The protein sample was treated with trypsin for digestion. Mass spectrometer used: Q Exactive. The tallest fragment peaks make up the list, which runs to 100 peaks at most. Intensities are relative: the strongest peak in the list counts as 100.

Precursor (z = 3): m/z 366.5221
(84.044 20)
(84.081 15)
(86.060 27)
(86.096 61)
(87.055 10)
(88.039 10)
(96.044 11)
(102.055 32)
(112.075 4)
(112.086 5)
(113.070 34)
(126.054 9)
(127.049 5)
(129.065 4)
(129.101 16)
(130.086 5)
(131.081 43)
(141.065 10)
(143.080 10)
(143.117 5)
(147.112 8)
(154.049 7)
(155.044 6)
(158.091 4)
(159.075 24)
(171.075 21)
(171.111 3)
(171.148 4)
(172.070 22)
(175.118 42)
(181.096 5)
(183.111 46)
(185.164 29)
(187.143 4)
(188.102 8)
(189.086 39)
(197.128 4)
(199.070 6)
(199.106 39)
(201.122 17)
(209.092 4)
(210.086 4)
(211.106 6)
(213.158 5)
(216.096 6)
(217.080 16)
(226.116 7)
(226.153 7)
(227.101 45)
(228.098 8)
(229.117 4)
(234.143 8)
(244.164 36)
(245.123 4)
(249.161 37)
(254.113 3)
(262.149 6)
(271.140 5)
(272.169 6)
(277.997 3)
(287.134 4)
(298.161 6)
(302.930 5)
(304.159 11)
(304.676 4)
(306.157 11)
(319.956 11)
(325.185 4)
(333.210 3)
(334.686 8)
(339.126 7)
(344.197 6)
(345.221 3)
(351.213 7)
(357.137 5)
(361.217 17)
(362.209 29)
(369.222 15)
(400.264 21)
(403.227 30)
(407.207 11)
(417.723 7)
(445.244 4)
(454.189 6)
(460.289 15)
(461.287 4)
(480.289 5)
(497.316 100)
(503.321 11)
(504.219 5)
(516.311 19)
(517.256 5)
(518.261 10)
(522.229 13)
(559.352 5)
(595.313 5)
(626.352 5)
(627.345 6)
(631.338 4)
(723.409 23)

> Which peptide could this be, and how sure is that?
GTSEPEPPRK
P(correct): 98%

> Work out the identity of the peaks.
m/z 147.112: y1 +K
m/z 400.264: y3 +PR
m/z 497.316: y4 +P
m/z 249.161: y4++
m/z 626.352: y5 +E
m/z 723.409: y6 +P
m/z 362.209: y6++
m/z 159.075: b2 +GT
m/z 129.101: y1-H2O
m/z 130.086: y1-NH3
m/z 480.289: y4-NH3
m/z 304.676: y5-H2O++
m/z 417.723: y7-H2O++
m/z 141.065: b2-H2O
m/z 228.098: b3-H2O
m/z 357.137: b4-H2O
m/z 454.189: b5-H2O
m/z 131.081: a2
m/z 351.213: int. PPR
m/z 84.044: imm E-H2O
m/z 84.081: imm K-NH3
m/z 102.055: imm E
m/z 112.086: imm R-NH3

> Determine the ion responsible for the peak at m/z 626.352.
m/z 626.352 is y5: the last 5 residues (EPPRK), charge 1+.

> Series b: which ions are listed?
b2.